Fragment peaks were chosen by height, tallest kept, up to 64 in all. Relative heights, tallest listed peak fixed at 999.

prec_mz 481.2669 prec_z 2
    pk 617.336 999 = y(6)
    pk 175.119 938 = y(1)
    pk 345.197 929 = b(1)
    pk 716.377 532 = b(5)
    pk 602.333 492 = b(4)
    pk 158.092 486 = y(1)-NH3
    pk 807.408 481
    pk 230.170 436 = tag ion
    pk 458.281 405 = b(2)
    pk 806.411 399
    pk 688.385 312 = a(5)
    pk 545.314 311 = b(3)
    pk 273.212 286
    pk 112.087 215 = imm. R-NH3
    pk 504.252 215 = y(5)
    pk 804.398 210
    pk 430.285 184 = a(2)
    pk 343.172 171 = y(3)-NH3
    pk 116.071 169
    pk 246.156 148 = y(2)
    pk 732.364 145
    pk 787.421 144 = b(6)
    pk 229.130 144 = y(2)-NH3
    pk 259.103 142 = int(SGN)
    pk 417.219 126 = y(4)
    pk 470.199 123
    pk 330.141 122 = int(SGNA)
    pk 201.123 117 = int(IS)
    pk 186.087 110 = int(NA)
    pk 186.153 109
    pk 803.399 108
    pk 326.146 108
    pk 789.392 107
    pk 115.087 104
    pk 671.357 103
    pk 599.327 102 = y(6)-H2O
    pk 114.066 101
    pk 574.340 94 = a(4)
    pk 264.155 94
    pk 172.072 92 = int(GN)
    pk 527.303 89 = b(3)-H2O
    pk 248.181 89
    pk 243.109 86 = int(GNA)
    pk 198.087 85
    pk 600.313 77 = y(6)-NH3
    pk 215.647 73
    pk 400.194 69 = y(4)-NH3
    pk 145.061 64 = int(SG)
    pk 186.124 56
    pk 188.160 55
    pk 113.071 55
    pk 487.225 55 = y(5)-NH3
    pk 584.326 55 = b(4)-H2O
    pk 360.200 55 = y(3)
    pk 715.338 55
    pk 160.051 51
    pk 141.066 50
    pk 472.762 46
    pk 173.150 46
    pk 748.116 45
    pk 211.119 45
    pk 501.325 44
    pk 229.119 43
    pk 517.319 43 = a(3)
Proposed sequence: [+229.1629]-DISGNAR - 0.99
Formula: C36[13C]4H69N12[15N]O14
Calculated monoisotopic mass: 960.5191 Da
Intensity explained: 71%
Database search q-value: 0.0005
Neutral mass: 960.519 Da

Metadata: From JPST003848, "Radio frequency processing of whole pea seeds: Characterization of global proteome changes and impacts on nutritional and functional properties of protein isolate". The biological source of the sample is Lathyrus oleraceus subsp. oleraceus. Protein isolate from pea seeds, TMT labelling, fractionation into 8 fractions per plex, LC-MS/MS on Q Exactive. enzyme=trypsin. The fragmentation method was HCD, and the measurements were made on Q Exactive.